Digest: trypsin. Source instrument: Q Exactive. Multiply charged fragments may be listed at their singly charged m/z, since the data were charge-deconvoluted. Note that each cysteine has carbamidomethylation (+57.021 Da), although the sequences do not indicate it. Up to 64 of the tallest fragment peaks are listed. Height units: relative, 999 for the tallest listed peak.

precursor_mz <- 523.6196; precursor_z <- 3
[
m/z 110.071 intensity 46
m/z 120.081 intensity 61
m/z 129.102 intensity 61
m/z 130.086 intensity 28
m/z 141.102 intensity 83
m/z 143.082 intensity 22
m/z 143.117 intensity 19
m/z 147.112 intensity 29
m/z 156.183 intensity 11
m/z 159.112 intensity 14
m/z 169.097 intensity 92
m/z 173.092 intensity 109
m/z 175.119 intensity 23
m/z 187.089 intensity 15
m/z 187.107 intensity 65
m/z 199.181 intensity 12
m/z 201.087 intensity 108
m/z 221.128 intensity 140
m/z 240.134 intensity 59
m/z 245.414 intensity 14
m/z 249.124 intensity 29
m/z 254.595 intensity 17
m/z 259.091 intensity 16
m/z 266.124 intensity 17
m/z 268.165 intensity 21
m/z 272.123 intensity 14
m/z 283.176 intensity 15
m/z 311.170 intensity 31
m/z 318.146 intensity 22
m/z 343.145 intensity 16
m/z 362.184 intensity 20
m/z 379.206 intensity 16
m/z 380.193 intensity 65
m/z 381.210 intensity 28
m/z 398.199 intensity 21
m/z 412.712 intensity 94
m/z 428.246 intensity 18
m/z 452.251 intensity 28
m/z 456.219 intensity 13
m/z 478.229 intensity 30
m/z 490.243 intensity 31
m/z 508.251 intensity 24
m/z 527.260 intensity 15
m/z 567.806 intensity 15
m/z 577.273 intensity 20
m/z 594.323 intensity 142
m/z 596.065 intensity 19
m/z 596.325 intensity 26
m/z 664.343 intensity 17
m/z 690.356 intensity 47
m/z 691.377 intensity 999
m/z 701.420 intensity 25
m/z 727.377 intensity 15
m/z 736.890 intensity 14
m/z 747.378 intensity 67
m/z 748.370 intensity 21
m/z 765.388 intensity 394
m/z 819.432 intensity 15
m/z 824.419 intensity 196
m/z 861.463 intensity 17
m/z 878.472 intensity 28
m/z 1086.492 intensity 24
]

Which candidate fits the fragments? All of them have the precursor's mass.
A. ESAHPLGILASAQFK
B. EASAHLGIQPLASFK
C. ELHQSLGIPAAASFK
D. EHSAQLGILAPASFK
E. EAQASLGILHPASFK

Answer: C

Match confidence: 99%
Peak identities: y7 691.377, b7 765.388, y6 594.323, int PA 169.097, int PA-CO 141.102, b7-H2O 747.378, b3 380.193, immonium F 120.081, y1-H2O 129.102, int PAA 240.134, b6-H2O 690.356, immonium H 110.071, int PAAA 311.170, b4-H2O 490.243, y1 147.112, y1-NH3 130.086, y3 381.210, y4 452.251, b8 878.472, b4 508.251, int AA 143.082, int GIP 268.165, b3-H2O 362.184, b5-H2O 577.273, int HQ 266.124, int LHQ 379.206